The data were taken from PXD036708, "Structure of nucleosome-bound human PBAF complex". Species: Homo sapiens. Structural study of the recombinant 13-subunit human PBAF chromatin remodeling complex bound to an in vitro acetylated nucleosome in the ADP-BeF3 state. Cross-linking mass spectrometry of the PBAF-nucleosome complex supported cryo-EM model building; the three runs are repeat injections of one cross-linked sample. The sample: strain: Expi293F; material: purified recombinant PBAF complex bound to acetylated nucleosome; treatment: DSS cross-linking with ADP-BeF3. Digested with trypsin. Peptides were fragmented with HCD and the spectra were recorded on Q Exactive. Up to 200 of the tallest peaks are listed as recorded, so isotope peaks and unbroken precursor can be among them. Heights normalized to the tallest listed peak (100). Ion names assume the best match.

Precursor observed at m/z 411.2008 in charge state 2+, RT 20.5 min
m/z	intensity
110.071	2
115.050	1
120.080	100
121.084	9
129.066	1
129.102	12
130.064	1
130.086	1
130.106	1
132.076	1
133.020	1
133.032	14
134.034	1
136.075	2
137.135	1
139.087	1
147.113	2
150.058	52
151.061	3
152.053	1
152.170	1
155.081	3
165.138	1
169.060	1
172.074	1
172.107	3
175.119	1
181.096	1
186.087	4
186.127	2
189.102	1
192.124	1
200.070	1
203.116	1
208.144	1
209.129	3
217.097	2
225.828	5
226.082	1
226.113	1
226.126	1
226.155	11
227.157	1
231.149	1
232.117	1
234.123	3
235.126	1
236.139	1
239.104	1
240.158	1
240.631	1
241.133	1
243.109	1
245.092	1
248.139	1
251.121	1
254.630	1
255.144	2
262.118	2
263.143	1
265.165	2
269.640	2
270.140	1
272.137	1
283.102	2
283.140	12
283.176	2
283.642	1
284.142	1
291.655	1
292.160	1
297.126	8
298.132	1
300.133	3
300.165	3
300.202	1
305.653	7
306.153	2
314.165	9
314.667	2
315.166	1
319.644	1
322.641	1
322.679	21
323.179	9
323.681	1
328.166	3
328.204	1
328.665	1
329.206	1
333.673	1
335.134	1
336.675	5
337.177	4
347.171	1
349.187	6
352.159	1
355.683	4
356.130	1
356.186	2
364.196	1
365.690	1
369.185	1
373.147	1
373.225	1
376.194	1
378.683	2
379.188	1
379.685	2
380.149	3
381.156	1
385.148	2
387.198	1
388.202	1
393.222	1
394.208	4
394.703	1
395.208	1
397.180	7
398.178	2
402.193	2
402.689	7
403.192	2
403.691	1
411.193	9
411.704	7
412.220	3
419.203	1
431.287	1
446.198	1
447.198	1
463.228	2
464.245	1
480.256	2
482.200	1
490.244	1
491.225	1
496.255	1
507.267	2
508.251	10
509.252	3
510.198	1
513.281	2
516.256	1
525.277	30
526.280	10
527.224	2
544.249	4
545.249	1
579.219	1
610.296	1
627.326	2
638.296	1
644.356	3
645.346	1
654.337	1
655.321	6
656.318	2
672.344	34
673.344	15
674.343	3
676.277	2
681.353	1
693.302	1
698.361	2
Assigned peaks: 120.080 imm F, 121.084 imm F 13C, 150.058 y1, 151.061 y1 13C, 155.081 int(PG), 186.087 int(GQ), 208.144 b2-H2O, 209.129 b2-NH3, 226.155 b2, 227.157 b2 13C, 234.123 int(NF-CO), 235.126 int(NF-CO) 13C, 243.109 int(QN), 254.630 b5-NH3²⁺, 262.118 int(NF), 263.143 b5²⁺, 265.165 b3-H2O, 283.140 int(PGQ), 283.176 b3, 284.142 int(PGQ) 13C, 297.126 y2, 298.132 y2 13C, 328.166 b6-NH3²⁺, 328.665 b6-NH3²⁺ 13C, 336.675 b6²⁺, 337.177 b6²⁺ 13C, 393.222 b4-H2O, 394.208 b4-NH3, 395.208 b4-NH3 13C, 397.180 int(PGQN), 402.193 precursor-H2O²⁺, 402.689 precursor-NH3²⁺, 403.192 precursor-NH3²⁺ 13C, 403.691 precursor-NH3²⁺ 13C2, 447.198 int(GQNF), 507.267 b5-H2O, 508.251 b5-NH3, 509.252 b5-NH3 13C, 525.277 b5, 526.280 b5 13C, 544.249 int(PGQNF), 545.249 int(PGQNF) 13C, 579.219 y5-NH3, 654.337 b6-H2O, 655.321 b6-NH3, 672.344 b6, 673.344 b6 13C, 674.343 b6 13C2, 676.277 y6-NH3, 693.302 y6
Leading candidate: KPGQNFM
Match confidence: medium
Neutral mass: 820.387 Da